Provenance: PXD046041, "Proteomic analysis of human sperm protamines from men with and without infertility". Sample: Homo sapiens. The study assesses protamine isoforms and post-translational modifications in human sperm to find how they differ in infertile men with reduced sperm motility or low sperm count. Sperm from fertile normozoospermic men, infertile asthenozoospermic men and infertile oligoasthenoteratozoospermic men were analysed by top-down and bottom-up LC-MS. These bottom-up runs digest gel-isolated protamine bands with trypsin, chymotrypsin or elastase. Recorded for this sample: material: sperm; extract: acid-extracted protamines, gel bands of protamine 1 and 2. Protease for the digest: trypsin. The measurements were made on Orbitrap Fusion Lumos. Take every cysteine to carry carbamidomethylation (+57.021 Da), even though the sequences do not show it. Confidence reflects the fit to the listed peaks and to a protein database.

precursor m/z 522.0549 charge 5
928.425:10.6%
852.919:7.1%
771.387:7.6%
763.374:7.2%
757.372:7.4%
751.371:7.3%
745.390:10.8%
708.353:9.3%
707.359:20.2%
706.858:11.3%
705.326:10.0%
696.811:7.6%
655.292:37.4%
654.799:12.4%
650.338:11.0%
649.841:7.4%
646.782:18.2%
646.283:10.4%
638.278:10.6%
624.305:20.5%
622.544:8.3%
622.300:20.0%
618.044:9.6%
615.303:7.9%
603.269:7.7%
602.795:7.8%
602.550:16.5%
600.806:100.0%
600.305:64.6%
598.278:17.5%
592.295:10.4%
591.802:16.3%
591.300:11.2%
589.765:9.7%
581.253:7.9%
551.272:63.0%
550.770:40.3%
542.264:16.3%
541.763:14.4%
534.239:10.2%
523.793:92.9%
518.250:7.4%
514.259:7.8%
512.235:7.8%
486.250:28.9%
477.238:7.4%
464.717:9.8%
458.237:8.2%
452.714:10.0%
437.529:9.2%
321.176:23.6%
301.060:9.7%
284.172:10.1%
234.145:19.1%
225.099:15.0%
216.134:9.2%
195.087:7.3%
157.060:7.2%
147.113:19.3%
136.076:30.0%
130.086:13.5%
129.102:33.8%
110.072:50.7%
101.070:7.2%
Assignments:
  101.070 immonium Q
  110.072 immonium H
  129.102 y1-H2O+
  130.086 y1-NH3+
  136.076 immonium Y
  147.113 y1+
  216.134 y2-H2O+
  225.099 b4-H2O++
  234.145 y2+
  321.176 y3+
  458.237 y4+
  477.238 y8-H2O++
  486.250 y8++
  514.259 y13+++
  541.763 y9-H2O++
  542.264 y9-NH3++
  550.770 y9++
  581.253 b5+
  591.300 y10-H2O++
  591.802 y10-H2O++ isotope
  600.305 y10++
  646.283 b11-NH3++
  649.841 y11++
  650.338 y11++ isotope
  654.799 b11++
  706.858 y12++
Proposed sequence: NSHQNKGHYQNVVEVREEHSSK (99%)
Calculated mass: 2605.2382 Da
Mass error: -0.0 ppm
Intensity explained: 43%
Bond coverage: 11 of 21
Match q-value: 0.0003
Protein: Semenogelin-1 (SEMG1, P04279)
Residues: 212-233
Taxon: Homo sapiens
Neutral mass: 2605.238 Da